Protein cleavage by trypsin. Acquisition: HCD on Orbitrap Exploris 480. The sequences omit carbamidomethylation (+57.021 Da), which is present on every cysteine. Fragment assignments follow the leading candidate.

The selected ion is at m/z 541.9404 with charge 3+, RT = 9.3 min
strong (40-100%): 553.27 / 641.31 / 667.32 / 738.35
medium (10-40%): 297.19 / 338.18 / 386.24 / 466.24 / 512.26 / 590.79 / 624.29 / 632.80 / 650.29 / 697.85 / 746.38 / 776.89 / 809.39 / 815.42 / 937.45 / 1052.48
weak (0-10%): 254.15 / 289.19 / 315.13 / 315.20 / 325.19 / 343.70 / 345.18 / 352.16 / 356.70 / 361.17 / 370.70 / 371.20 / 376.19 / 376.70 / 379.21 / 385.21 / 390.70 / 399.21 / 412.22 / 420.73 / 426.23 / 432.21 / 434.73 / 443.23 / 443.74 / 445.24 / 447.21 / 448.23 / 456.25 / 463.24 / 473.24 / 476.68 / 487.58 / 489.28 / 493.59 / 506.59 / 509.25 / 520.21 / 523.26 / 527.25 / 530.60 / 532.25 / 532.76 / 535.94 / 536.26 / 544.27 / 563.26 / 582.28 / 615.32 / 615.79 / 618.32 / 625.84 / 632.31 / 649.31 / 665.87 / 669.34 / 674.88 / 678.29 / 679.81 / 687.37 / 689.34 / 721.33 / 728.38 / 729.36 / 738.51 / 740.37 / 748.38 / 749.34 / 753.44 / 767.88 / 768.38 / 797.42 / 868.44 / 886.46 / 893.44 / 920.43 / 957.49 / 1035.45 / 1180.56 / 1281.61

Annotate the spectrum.
int DQA = 315.13 | b4-18 = 325.19 | y2 = 338.18 | int TKD = 345.18 | y6-17(2+) = 361.17 | b8-18(2+) = 399.21 | b9-18(2+) = 434.73 | b9(2+) = 443.74 | y3-18 = 448.23 | y3 = 466.24 | int TKDQ = 473.24 | p-18(3+) = 535.94 | p-17(3+) = 536.26 | y4 = 553.27 | y10-17(2+) = 582.28 | y10(2+) = 590.79 | y11-18(2+) = 632.31 | y11-17(2+) = 632.80 | y11(2+) = 641.31 | y5-18 = 649.31 | y5-17 = 650.29 | y5 = 667.32 | b7 = 687.37 | y12-17(2+) = 689.34 | y12(2+) = 697.85 | y6-17 = 721.33 | y6 = 738.35 | y13(2+) = 748.38 | y14-18(2+) = 767.88 | y14-17(2+) = 768.38 | y14(2+) = 776.89 | b8-18 = 797.42 | y7 = 809.39 | b8 = 815.42 | b9-18 = 868.44 | b9 = 886.46 | y8-17 = 920.43 | y8 = 937.45 | b10 = 957.49 | y9-17 = 1035.45 | y9 = 1052.48 | y10 = 1180.56 | y11 = 1281.61

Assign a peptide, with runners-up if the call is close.
AGTITKDQAANSQYR
ID confidence: 0.99
Another precursor seems to contribute: STM[Oxidation]QELNSR [z=2] - y3 = 376.19 | y4 = 489.28 | y5 = 618.32 | y6 = 746.38